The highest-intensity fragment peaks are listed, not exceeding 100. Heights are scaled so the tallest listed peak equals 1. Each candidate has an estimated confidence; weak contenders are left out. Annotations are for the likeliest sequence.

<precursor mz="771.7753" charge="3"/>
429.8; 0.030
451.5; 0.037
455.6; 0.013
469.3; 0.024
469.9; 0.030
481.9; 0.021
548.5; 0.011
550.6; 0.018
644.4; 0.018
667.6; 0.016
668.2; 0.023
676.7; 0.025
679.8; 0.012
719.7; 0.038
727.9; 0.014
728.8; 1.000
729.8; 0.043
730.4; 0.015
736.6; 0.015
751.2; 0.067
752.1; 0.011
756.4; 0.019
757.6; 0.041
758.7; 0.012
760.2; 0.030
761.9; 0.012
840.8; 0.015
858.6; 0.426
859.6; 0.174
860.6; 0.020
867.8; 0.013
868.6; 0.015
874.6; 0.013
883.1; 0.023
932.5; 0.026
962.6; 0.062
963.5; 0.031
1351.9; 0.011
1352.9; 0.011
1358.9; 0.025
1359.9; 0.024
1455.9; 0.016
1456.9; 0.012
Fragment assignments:
- b6++, 429.8
- y1, 451.5
- y5++, 481.9
- b11++, 676.7
- y10++, 728.8
- b5, 757.6
- b5 iso1, 758.7
- b6, 858.6
- b6 iso1, 859.6
- b15++, 932.5
- y5, 962.6
- y5 iso1, 963.5
- b11, 1351.9
- b11 iso1, 1352.9
- y9, 1358.9
- y9 iso1, 1359.9
- y10, 1455.9
- y10 iso1, 1456.9
Best match: [TMTpro]-GPNALTPPPTTPEWVK[TMTpro]
How sure: 99%
Mass error: +0.7 ppm
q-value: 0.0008
Residues whose order the peaks leave open: G1-L5, P8-T11, P12-V15

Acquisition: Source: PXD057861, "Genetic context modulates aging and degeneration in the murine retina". Sample organism: Mus musculus. The digesting enzyme was trypsin. Measured on Orbitrap Eclipse (CID). The fragment scans are low resolution (about ±0.5 m/z).